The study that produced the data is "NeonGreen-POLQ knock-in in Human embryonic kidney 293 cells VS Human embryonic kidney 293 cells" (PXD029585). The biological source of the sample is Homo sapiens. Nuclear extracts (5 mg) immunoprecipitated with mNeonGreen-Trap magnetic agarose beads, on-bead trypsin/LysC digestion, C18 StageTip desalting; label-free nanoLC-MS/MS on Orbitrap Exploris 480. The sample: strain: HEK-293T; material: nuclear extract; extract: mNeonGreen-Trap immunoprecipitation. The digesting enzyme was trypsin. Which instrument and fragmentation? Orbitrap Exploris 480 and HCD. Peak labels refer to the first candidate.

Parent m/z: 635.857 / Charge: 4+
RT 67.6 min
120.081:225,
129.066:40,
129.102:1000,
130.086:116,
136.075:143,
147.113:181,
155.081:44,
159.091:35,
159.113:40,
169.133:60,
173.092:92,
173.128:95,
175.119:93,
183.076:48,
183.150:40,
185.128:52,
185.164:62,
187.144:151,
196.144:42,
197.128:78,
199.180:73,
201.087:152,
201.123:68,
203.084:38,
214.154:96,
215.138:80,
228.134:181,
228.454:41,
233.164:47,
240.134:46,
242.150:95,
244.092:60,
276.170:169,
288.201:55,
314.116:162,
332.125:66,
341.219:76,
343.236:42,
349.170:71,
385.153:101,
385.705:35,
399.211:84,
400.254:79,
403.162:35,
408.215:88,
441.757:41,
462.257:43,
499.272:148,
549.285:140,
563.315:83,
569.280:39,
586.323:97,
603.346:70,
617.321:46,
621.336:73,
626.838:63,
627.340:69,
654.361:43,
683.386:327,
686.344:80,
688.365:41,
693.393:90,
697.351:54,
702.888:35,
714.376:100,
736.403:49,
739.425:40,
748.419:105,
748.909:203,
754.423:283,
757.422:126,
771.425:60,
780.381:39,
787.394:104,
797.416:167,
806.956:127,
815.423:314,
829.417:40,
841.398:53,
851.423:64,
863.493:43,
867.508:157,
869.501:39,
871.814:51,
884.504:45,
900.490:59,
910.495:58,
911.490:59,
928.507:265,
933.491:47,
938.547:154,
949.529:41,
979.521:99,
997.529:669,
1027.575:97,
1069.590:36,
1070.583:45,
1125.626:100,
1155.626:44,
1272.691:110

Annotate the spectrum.
147.113 y1, 349.170 y3, 462.257 y4, 549.285 y5, 686.344 y6, 787.394 y7, 997.529 y9, 499.272 y9++, 1125.626 y10, 563.315 y10++, 1272.691 y11, 693.393 y12++, 757.422 y13++, 806.956 y14++, 863.493 y15++, 343.236 b3, 586.323 b5, 714.376 b6, 815.423 b7, 408.215 b7++, 928.507 b8, 1027.575 b9, 1155.626 b10, 129.102 y1-H2O, 130.086 y1-NH3, 979.521 y9-H2O, 748.419 y13-H2O++, 748.909 y13-NH3++, 697.351 b6-NH3, 797.416 b7-H2O, 399.211 b7-H2O++, 910.495 b8-H2O, 911.490 b8-NH3, 173.128 internal SL-CO, 187.144 internal TL-CO, 197.128 internal TL-H2O, 201.123 internal SL, 214.154 internal LQ-CO, 215.138 internal TL, 228.134 internal VQ, 242.150 internal LQ, 244.092 internal QD, 276.170 internal FK, 341.219 internal LVQ, 120.081 imm F

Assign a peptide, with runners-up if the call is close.
- KTLQDQTLVQIFKPLTHSLSDK, probability 0.99